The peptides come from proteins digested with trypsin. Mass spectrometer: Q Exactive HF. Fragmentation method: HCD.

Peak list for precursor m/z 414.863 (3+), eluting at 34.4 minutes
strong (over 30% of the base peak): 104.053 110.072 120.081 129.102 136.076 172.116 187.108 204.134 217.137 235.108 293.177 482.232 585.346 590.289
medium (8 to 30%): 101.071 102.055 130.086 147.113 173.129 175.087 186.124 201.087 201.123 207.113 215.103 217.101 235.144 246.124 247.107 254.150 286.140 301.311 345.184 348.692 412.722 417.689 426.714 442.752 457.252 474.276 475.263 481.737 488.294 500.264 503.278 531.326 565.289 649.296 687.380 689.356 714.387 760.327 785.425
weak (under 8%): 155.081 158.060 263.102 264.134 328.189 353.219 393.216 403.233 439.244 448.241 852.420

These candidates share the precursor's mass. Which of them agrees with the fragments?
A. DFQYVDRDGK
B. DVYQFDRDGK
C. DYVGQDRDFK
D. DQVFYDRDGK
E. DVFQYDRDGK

DFQYVDRDGK, candidate A. The counts of b and y ions that match are 9 for A, 5 for B, 2 for C, 4 for D and 5 for E.

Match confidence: confident, 99%
Labelled peaks: y1 (147.113) | y2 (204.134) | y4 (475.263) | y5 (590.289) | y6 (689.356) | y6++ (345.184) | y7 (852.420) | y7++ (426.714) | b2 (263.102) | y1-H2O (129.102) | y1-NH3 (130.086) | y2-H2O (186.124) | y2-NH3 (187.108) | y4-H2O (457.252) | y8-H2O++ (481.737) | y8-NH3++ (482.232) | a2 (235.108) | imm Q (101.071) | imm F (120.081) | imm Y (136.076)
Further peaks fit a co-eluting peptide: MIDVAEPGQRK, charge 3, m/z 415.22; its peaks: y4 (488.294) | y5 (585.346) | y6 (714.387) | y7 (785.425)